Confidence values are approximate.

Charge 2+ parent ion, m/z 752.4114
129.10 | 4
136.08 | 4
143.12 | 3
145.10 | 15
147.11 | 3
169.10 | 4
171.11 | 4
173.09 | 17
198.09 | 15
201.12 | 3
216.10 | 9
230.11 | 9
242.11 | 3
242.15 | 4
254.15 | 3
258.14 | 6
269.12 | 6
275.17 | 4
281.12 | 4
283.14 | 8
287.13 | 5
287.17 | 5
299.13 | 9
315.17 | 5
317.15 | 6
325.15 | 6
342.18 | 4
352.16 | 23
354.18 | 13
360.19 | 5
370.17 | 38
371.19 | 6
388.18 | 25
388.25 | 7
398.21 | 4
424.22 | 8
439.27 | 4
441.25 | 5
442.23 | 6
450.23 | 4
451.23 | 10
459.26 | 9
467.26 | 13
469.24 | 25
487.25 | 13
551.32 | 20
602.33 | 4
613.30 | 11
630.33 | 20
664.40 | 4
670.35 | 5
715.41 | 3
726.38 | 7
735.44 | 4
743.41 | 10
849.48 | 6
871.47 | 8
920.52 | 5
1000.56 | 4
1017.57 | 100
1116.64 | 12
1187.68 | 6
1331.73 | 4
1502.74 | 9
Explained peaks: 147.11 is y1 +K, 275.17 is y2 +Q, 388.25 is y3 +L, 551.32 is y4 +Y, 664.40 is y5 +L, 735.44 is y6 +A, 849.48 is y7 +N, 920.52 is y8 +A, 1017.57 is y9 +P, 1116.64 is y10 +V, 1187.68 is y11 +A, 1331.73 is y13 +GS, 173.09 is b2 +TA, 230.11 is b3 +G, 317.15 is b4 +S, 388.18 is b5 +A, 487.25 is b6 +V, 129.10 is y1-H2O, 258.14 is y2-NH3, 1000.56 is y9-NH3, 299.13 is b4-H2O, 370.17 is b5-H2O, 469.24 is b6-H2O, 145.10 is a2, 360.19 is a5, 459.26 is a6, 743.41 is prec-H2O++, 143.12 is int. AV-CO, 169.10 is int. PA, 171.11 is int. AV, 198.09 is int. AGS-H2O, 216.10 is int. AGS, 242.15 is int. LQ, 283.14 is int. PAN, 287.13 is int. AGSA, 315.17 is int. GSAV, 354.18 is int. PANA, 467.26 is int. PANAL, 630.33 is int. PANALY, 136.08 is immonium Y
Sequence: TAGSAVPANALYLQK
ID confidence: 0.99
Modifications: none
Formula: C67H110N18O21
Bond coverage: 13 of 14
From protein: Mannose-1-phosphate guanyltransferase (BJF96_g8063, A0A2J8DF84)
Protein's organism: Verticillium dahliae
Measured neutral mass: 1502.808 Da
Residues the ladder does not order: T1-A2

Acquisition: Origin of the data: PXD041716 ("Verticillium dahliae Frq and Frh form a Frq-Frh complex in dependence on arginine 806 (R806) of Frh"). Origin (species): Verticillium dahliae JR2. Sample details: strain: JR2; material: mycelium; medium: simulated xylem medium; time: 2 days; extract: GFP pull-down eluate. The digest was prepared with trypsin. Which instrument? Q Exactive HF. Charge deconvolution was applied to those fragments whose charge was readable.